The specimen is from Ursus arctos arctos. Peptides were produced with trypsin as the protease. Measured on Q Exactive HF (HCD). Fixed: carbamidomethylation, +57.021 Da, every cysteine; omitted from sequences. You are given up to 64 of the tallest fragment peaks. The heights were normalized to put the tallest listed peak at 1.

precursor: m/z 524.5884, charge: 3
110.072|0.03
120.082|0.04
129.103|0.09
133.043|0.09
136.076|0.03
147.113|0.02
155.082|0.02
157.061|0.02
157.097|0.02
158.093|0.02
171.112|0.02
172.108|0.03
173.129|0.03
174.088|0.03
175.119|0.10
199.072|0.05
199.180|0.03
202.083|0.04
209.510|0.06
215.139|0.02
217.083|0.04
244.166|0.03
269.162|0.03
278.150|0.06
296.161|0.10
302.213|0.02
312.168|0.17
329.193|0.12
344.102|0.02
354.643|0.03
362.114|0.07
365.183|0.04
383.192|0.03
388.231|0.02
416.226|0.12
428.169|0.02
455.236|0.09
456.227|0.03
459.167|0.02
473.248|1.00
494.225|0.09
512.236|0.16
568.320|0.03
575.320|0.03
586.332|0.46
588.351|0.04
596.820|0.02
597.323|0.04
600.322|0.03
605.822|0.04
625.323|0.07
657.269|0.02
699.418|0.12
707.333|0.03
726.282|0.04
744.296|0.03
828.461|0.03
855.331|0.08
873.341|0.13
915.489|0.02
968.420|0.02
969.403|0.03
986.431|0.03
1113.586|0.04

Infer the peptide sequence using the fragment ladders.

The precursor, m/z 524.5884 with charge state 3+, has neutral mass 1570.743 Da.

Take water plus a proton (19.018) as the start and read the y series from the C-terminus:
y1 175.119: +156.101 = R
y3 329.193: +154.074 = a mass that would fit G + P
y4 416.226: +87.033 = S
y5 473.248: +57.022 = G
y6 586.332: +113.084 = L/I
y7 699.418: +113.086 = L/I
y8 828.461: +129.043 = E
y9 915.489: +87.028 = S
y11 1113.586: +198.097 = a mass that would fit P + T
From the last y ion to the whole peptide (MH+): 458.16 = a gap, left open

b series, reading in from the N-terminus, initial value a proton (1.007):
b2 202.083: +201.076 = a mass that would fit N + S
b3 362.114: +160.031 = C(+57.02)
b4 459.167: +97.053 = P
b6 657.269: +198.102 = a mass that would fit P + T
b7 744.296: +87.027 = S
b8 873.341: +129.045 = E
b9 986.431: +113.090 = L/I

The steps fix [201.076]CP[198.102]SELLGS[154.074]R, where a mass stands for residues that they leave open. L stands for leucine or isoleucine, which have the same mass.

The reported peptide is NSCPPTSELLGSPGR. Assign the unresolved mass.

- NS: calculated 201.075, observed 201.076
- PT: calculated 198.100, observed 198.102
- PG: calculated 154.074, observed 154.074
Calculated mass 1570.741 Da; observed 1570.743 Da.

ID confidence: 0.99
Assignments:
133.043 C(cam) immonium
155.082 int(PG)
158.093 y1-NH3
171.112 int(LG)
174.088 a2
175.119 y1
199.072 int(SE-H2O)
202.083 b2
217.083 int(SE)
278.150 int(PPT-H2O)
296.161 int(PPT)
312.168 y3-NH3
329.193 y3
344.102 b3-H2O
362.114 b3
383.192 int(PPTS)
416.226 y4
455.236 y5-H2O
456.227 y5-NH3
459.167 b4
473.248 y5
512.236 int(PPTSE)
568.320 y6-H2O
586.332 y6
596.820 y12-H2O²⁺
605.822 y12²⁺
625.323 int(PPTSEL)
657.269 b6
699.418 y7
726.282 b7-H2O
744.296 b7
828.461 y8
855.331 b8-H2O
873.341 b8
915.489 y9
968.420 b9-H2O
969.403 b9-NH3
986.431 b9
1113.586 y11